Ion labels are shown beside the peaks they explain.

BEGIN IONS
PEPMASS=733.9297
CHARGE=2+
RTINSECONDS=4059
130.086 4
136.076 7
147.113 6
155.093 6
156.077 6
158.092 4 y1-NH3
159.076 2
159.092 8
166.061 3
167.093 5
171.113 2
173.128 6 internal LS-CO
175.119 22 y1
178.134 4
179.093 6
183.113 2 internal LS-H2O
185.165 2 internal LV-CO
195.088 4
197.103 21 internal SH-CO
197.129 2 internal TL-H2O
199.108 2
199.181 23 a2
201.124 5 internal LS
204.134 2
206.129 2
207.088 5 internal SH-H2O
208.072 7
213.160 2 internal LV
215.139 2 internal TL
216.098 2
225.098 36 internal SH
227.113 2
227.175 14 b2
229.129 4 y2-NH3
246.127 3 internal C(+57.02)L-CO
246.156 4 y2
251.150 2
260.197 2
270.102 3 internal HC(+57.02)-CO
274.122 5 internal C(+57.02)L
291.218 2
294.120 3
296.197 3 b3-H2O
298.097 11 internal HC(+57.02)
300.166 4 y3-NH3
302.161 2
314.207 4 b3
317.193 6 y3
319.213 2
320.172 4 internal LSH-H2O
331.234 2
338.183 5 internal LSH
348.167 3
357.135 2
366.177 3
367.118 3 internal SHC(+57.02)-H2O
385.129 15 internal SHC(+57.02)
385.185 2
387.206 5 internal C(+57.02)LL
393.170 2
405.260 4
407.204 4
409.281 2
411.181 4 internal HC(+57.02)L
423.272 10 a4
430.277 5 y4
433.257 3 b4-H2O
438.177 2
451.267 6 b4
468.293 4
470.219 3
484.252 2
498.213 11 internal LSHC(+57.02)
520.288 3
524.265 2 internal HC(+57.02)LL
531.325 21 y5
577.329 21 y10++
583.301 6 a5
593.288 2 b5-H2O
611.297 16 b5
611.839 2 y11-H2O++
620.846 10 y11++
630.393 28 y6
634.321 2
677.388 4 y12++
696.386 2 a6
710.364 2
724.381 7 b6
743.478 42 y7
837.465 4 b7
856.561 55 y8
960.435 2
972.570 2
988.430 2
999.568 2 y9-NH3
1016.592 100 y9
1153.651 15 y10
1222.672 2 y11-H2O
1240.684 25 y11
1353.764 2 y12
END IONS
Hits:
1. LLSHC(+57.02)LLVTLAAR (0.99)
PTMs: carbamidomethylation on C5
Elemental formula: C65H115N19O17S
Monoisotopic mass: 1465.8439 Da
Cleavages seen: 12 of 12
Observed mass: 1465.845 Da

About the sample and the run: Material from Homo sapiens was analysed. Experimental condition: clinical group: histologically normal; time: fetal; material: ovary; extract: SDS-PAGE gel protein fractionation; method: gel fractionation, LTQ Orbitrap Velos; fraction: 24. The protein sample was treated with trypsin for digestion. The peptide ions were fragmented by HCD.